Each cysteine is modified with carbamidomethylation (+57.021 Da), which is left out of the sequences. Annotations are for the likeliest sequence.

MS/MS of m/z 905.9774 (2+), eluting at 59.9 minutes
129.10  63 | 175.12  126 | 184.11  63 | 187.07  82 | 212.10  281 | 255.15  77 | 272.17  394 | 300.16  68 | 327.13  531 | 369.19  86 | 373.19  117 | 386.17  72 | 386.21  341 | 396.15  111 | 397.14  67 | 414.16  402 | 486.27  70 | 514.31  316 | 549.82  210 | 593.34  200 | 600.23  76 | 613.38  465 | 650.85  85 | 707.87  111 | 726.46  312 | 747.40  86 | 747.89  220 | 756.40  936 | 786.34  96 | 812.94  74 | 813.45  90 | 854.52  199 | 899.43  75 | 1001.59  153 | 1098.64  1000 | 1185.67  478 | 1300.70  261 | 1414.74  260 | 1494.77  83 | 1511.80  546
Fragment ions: 175.12: y(1)+ | 184.11: int(PN-CO) | 187.07: b(2)+ | 212.10: int(PN) | 255.15: y(2)-NH3+ | 272.17: y(2)+ | 300.16: b(3)+ | 327.13: int(PND) | 369.19: y(3)-NH3+ | 373.19: int(PFQ) | 386.21: y(3)+ | 414.16: int(PNDS) | 486.27: int(PFQI) | 514.31: y(4)+ | 549.82: y(9)++ | 593.34: y(10)++ | 613.38: y(5)+ | 650.85: y(11)++ | 707.87: y(12)++ | 726.46: y(6)+ | 747.40: y(13)-H2O++ | 747.89: y(13)-NH3++ | 756.40: y(13)++ | 812.94: y(14)++ | 813.45: y(14)++ 13C | 854.52: y(7)+ | 1001.59: y(8)+ | 1098.64: y(9)+ | 1185.67: y(10)+ | 1300.70: y(11)+ | 1414.74: y(12)+ | 1494.77: y(13)-NH3+ | 1511.80: y(13)+
Plausible peptides:
1. ADIPNDSPFQIVKNPR | firm
Mods: none
Elemental formula: C80H127N23O25
Calculated monoisotopic mass: 1809.9373 Da
Error: +1.6 ppm
Protein match: Arginase-1 (ARG1, P05089)
Location: 56-71
Neutral mass: 1809.940 Da
Residues whose order the peaks leave open: A1-D2

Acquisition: This sample is of Homo sapiens origin. Conditions of this sample: clinical group: histologically normal; time: fetal; material: liver; extract: basic reversed-phase peptide fractionation; method: basic reversed-phase fractionation, LTQ Orbitrap Elite; fraction: 17. Fragmentation technique: HCD.